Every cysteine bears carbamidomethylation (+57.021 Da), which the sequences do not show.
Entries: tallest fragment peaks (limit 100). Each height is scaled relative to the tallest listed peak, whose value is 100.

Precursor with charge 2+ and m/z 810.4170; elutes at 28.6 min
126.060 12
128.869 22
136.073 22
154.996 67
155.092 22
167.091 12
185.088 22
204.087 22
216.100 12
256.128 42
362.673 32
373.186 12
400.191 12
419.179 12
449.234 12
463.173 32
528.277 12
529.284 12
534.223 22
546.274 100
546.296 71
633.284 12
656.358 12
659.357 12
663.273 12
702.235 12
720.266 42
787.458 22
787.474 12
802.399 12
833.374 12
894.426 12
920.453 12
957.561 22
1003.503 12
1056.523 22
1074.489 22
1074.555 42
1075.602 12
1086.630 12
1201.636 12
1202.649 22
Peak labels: y4 449.234, y5 +P 546.296, y6 +I 659.357, y7 +K 787.474, y9 +GL 957.561, y10 +E 1086.630, y11 +D 1201.636, b3 +(+26)-AGT 256.128, b4 +Y 419.179, b5 +D 534.223, b6 +E 663.273, b7 +G 720.266, b8 +L 833.374, b10 +KI 1074.555, y5-H2O 528.277, b10-H2O 1056.523, b10-NH3++ 529.284, internal PS 185.088, internal SQ 216.100, immonium Y 136.073
Possible peptides: {"(+26)-AGTYDEGLKIPSSQK": "high"}
Calculated mass: 1618.8203 Da | Precursor mass error: -0.5 ppm | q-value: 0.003 | Residues the ladder does not order: A1-T3, S12-K15

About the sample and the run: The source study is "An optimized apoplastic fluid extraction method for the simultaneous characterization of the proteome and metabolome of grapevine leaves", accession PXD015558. This sample is of Vitis vinifera origin. The digest was prepared with trypsin. Instrument: TripleTOF 6600.